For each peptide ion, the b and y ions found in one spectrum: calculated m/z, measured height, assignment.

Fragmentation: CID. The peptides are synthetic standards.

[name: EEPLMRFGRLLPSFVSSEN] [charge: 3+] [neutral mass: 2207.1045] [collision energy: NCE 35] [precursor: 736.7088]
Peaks
259.092/2 b2+; 262.103/2 y2+; 349.135/3 y3+; 436.167/11 y4+
535.236/4 y5+; 615.327/10 b10++; 671.869/26 b11++; 682.304/2 y6+
763.911/3 b13++; 804.928/1 y14++; 837.445/13 b14++; 866.389/21 y8+
870.448/2 y15++; 886.979/58 b15++; 930.495/26 b16++; 974.011/20 b17++
975.517/30 y17++; 979.473/1 y9+; 1038.533/100 b18++; 1040.038/53 y18++
END

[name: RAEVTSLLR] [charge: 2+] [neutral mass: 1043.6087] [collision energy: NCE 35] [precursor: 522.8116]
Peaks
175.119/46 y1+; 228.146/10 b2+; 288.203/4 y2+; 295.187/1 y5++
322.672/1 b6++; 357.188/28 b3+; 379.214/2 b7++; 401.287/7 y3+
409.243/3 y7++; 435.756/2 b8++; 444.761/3 y8++; 456.257/12 b4+
488.319/13 y4+; 557.304/12 b5+; 589.367/23 y5+; 644.336/31 b6+
688.435/61 y6+; 757.420/92 b7+; 817.478/32 y7+; 870.504/100 b8+
888.515/61 y8+
END

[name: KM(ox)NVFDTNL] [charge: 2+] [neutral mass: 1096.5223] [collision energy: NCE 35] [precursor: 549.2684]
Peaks
246.145/25 y2+; 276.138/3 b2+; 347.193/25 y3+; 390.181/5 b3+
426.700/15 b7++; 462.219/43 y4+; 483.721/82 b8++; 489.249/100 b4+
609.288/65 y5+; 636.317/75 b5+; 708.356/5 y6+; 751.344/55 b6+
822.399/5 y7+; 852.392/48 b7+; 966.435/23 b8+
END

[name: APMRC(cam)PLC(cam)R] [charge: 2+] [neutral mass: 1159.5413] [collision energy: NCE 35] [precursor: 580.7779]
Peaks
169.097/2 b2+; 175.119/24 y1+; 228.623/2 b4++; 300.138/6 b3+
308.638/3 b5++; 335.150/9 y2+; 353.162/3 y5++; 357.165/2 b6++
413.707/19 b7++; 431.213/27 y6++; 448.234/7 y3+; 456.239/34 b4+
493.722/16 b8++; 496.733/23 y7++; 545.286/96 y4+; 616.269/24 b5+
705.317/100 y5+; 713.322/4 b6+; 826.406/59 b7+; 861.418/6 y6+
986.437/37 b8+; 992.459/2 y7+
END

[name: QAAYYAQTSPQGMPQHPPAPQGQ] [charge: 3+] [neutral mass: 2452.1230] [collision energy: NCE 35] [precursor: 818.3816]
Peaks
416.209/1 y8++; 429.209/31 y4+; 434.203/2 b4+; 528.765/49 y10++
594.285/7 y11++; 597.299/8 y6+; 622.796/11 y12++; 668.304/5 b6+
686.825/2 y13++; 694.352/14 y7+; 735.351/64 y14++; 778.867/25 y15++
796.362/12 b7+; 829.391/2 y16++; 831.411/10 y8+; 880.396/13 b16++
893.420/7 y17++; 897.410/7 b8+; 928.939/9 y18++; 959.469/1 y9+
984.442/21 b9+; 1010.471/7 y19++; 1012.968/100 b19++; 1056.522/82 y10+
1061.494/1 b20++; 1092.002/2 y20++; 1125.523/35 b21++; 1127.521/4 y21++
1154.034/10 b22++; 1187.563/2 y11+; 1209.553/6 b11+; 1244.584/3 y12+
1266.575/10 b12+; 1397.615/24 b13+; 1469.695/1 y14+
END

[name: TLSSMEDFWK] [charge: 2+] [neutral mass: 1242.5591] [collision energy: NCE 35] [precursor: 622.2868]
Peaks
215.139/15 b2+; 302.171/3 b3+; 333.192/3 y2+; 480.261/3 y3+
515.221/6 y8++; 520.244/3 b5+; 571.763/1 y9++; 595.287/8 y4+
649.286/1 b6+; 724.330/12 y5+; 764.313/2 b7+; 855.371/8 y6+
911.382/2 b8+; 942.403/13 y7+; 1029.435/100 y8+; 1097.461/3 b9+
END

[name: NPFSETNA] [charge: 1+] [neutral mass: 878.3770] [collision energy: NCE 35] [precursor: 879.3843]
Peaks
305.146/3 y3+; 359.171/27 b3+; 434.188/3 y4+; 446.203/15 b4+
521.220/22 y5+; 575.246/43 b5+; 668.289/26 y6+; 676.294/100 b6+
765.341/79 y7+; 790.337/98 b7+
END